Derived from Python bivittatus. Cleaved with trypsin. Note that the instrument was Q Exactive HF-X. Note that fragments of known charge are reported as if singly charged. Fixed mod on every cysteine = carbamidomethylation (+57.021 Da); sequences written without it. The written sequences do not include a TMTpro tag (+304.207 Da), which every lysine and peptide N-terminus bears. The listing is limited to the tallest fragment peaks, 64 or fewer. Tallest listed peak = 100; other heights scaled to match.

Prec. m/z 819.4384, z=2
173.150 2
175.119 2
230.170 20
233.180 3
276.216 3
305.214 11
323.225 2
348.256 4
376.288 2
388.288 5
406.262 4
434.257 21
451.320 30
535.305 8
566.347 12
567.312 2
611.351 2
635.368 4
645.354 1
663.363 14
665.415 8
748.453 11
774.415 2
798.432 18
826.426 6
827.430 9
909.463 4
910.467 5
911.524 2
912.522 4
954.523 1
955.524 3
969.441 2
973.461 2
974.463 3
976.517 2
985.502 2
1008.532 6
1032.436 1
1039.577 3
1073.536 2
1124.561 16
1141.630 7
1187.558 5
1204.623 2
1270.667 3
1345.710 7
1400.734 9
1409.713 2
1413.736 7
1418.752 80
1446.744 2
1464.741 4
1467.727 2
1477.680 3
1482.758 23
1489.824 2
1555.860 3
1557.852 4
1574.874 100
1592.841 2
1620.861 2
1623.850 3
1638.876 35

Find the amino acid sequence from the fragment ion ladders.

The precursor appears at m/z 819.4384 with charge 2+; its neutral mass is 1636.862 Da.

From the C-terminus, the y series, with water plus one proton (19.018) as its origin:
y1 451.320: +432.302 = K(+304.21)
y2 566.347: +115.027 = D
y3 665.415: +99.068 = V
y 1204.623: +539.208 = a gap, not read here
How far from the last y ion to MH+? 433.25 = E with the terminal +304.21

b ions, from the N-terminus, starting at a proton (1.007):
b1 434.257: +433.250 = E with the terminal +304.21
b2 535.305: +101.048 = T
b3 663.363: +128.058 = Q
b4 826.426: +163.063 = Y
b5 973.461: +147.035 = M(+15.99)
b7 1187.558: +214.097 = a gap (could be D + V, in either order)
End of the b ladder to MH+ - H2O: 432.30 = K(+304.21)

The peptide assignment is ETQYM[+15.9949]VDK, for which the calculated mass is 1636.863 Da.

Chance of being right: 99%
Identified fragments: y1 (451.32); b1 (434.26); a4 (798.43); b3 (663.36); y2 (566.35); y4-CH4SO (748.45); tag ion (305.21); b2 (535.31); y3 (665.42); b6-CH4SO (1008.53); b4 (826.43); b7 (1187.56); a1 (406.26); a3 (635.37); b5-CH4SO (909.46); y6-CH4SO (1039.58); b5 (973.46); y7 (1204.62); b3-H2O (645.35)